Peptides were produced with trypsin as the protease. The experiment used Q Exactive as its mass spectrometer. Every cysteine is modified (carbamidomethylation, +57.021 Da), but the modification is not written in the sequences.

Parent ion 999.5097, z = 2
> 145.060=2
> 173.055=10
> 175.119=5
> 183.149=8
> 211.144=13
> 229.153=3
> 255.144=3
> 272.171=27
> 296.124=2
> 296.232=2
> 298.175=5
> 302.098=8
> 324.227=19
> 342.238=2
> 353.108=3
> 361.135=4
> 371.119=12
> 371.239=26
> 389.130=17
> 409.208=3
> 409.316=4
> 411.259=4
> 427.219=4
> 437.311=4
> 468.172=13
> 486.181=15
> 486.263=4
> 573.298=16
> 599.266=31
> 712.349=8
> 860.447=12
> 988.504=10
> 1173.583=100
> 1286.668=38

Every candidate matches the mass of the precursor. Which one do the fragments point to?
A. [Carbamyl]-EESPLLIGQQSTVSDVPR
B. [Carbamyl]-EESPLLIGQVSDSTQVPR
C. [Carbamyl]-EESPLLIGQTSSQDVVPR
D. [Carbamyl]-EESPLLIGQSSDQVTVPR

The answer is [Carbamyl]-EESPLLIGQQSTVSDVPR, option A.

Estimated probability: 0.90
Interpreted peaks: {"a1": 145.060, "b1": 173.055, "y1": 175.119, "int(PL-CO)": 183.149, "int(PL)": 211.144, "y2-NH3": 255.144, "y2": 272.171, "int(SPL)": 298.175, "b2": 302.098, "int(PLL)": 324.227, "a3": 361.135, "b3-H2O": 371.119, "y3": 371.239, "b3": 389.130, "int(SPLL)": 411.259, "int(ESPL)": 427.219, "int(PLLI)": 437.311, "b4-H2O": 468.172, "b4": 486.181, "y4": 486.263, "y5": 573.298, "b5": 599.266, "b6": 712.349, "y8": 860.447, "y9": 988.504, "y11": 1173.583, "y12": 1286.668}